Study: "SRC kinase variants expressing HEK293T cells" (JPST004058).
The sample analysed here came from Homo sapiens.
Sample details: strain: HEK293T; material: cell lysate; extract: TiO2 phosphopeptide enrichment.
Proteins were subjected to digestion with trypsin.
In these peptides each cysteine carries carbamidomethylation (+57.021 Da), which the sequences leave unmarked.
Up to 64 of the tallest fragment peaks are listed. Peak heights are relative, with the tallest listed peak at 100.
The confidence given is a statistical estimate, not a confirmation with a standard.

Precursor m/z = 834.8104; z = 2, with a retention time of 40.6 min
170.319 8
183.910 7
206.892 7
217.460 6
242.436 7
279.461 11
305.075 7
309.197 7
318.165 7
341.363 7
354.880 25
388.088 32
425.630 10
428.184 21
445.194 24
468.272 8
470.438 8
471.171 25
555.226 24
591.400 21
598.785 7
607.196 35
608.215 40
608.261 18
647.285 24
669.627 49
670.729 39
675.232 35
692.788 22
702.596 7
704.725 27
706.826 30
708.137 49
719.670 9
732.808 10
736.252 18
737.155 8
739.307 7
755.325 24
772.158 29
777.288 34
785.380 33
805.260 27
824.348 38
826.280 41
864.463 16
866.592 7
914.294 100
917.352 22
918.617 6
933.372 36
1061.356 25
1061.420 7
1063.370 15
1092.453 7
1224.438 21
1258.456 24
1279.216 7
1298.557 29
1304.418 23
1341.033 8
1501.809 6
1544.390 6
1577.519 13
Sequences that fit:
1. TVEDYFCFCY[Phospho]GK (prob. 0.90)
PTMs: phosphorylation on Y10
Chemical formula: C72H98N15O25PS2
Explained intensity: 21%
Cleavages seen: 4 of 11
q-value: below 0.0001
Protein match: General transcription factor II-I (GTF2I, P78347)
Neutral mass: 1667.606 Da
Residues the ladder does not order: T1-D4, C7-F8, C9-K12
Peak annotations: 607.196 [y(4)]; 914.294 [y(6)]; 1061.356 [y(7)]; 1224.438 [y(8)]; 445.194 [b(4)]; 608.261 [b(5)]; 755.325 [b(6)]; 471.171 [int YFC]